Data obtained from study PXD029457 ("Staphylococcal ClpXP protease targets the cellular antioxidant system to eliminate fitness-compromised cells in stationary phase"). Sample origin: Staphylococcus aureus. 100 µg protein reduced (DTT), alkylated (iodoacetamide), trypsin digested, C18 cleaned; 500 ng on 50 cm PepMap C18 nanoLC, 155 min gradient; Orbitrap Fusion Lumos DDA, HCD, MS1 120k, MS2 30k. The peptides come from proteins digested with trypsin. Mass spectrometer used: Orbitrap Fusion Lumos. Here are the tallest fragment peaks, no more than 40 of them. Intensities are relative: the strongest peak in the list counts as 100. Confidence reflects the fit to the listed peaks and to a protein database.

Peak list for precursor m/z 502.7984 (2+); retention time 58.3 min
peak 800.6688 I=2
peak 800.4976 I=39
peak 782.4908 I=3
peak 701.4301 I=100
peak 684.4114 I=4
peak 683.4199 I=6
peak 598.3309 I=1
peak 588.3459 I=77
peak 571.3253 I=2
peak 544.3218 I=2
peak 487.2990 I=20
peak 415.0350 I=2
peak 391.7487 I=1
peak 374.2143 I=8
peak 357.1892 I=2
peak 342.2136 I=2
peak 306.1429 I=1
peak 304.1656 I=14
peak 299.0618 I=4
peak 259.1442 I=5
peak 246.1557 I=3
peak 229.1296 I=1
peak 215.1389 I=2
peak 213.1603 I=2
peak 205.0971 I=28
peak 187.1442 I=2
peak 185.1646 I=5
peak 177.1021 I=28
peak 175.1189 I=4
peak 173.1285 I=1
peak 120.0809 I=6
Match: GFVLTLQAR (99%)
Mods: none
Calculated mass: 1003.5815 Da
Mass error: +0.8 ppm
Explained intensity: 94%
Bonds covered: 7 of 8
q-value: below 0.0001
Species: Staphylococcus aureus
Stretches of unproven order: G1-F2
Annotated peaks:
m/z 120.08: Imm-F
m/z 175.12: y1
m/z 177.10: a2
m/z 185.16: int VL-CO
m/z 187.14: int LT-CO
m/z 205.10: b2
m/z 213.16: int VL
m/z 215.14: int LT
m/z 229.13: y2-NH3
m/z 246.16: y2
m/z 304.17: b3
m/z 342.21: y6-H2O^2
m/z 357.19: y3-NH3
m/z 374.21: y3
m/z 391.75: y7-H2O^2
m/z 487.30: y4
m/z 571.33: y5-NH3
m/z 588.35: y5
m/z 683.42: y6-H2O
m/z 701.43: y6
m/z 782.49: y7-H2O
m/z 800.50: y7